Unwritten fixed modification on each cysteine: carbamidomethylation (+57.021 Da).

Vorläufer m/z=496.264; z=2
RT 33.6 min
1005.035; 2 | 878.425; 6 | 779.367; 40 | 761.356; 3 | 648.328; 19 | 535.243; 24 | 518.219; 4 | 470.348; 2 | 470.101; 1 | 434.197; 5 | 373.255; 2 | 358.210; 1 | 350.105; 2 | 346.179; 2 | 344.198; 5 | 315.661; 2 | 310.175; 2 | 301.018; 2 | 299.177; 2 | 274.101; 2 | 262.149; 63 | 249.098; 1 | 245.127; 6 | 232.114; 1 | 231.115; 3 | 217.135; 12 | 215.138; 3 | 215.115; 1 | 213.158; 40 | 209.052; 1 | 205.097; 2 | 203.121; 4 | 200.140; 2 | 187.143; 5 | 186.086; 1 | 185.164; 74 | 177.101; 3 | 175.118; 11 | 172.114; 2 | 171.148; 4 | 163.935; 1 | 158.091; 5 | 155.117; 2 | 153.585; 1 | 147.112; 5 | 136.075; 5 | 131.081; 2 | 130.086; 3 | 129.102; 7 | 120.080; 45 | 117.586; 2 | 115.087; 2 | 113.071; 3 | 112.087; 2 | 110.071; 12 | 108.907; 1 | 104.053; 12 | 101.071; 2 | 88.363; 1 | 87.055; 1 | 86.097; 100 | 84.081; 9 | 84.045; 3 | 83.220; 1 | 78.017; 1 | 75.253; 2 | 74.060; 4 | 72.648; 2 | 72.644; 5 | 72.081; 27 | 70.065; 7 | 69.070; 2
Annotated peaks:
175.12,y1 +R
262.15,y2 +S
434.20,y4 +GD
535.24,y5 +T
648.33,y6 +L
779.37,y7 +M
213.16,b2 +IV
344.20,b3 +M
158.09,y1-17
518.22,y5-17
315.66,y6-18^2
761.36,y7-18
185.16,a2
187.14,int. LT-28
203.12,int. VM-28
215.14,int. LT
231.12,int. VM
274.10,int. TGD
346.18,int. MLT
72.08,V immonium
74.06,T immonium
86.10,L/I immonium
104.05,M immonium
112.09,R-17 immonium
Leading candidate: IVMLTGDSR (very high, 99%)
Modified residues: none; Molecular formula: C41H74N12O14S; Theoretical neutral mass: 990.5168 Da; Matched intensity: 71%; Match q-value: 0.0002; Protein match: P-type copper-exporting ATPase (actP, A0A0K2GE73); Position in protein: 734-742; Species: Nitrospira moscoviensis; Neutral mass: 990.513 Da; Order not fixed by the main ion series: I1-V2, G6-D7

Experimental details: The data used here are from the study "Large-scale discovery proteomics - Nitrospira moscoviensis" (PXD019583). Organism of origin: Nitrospira moscoviensis. Cleavage enzyme: trypsin. Measurements were performed with Q Exactive as the instrument.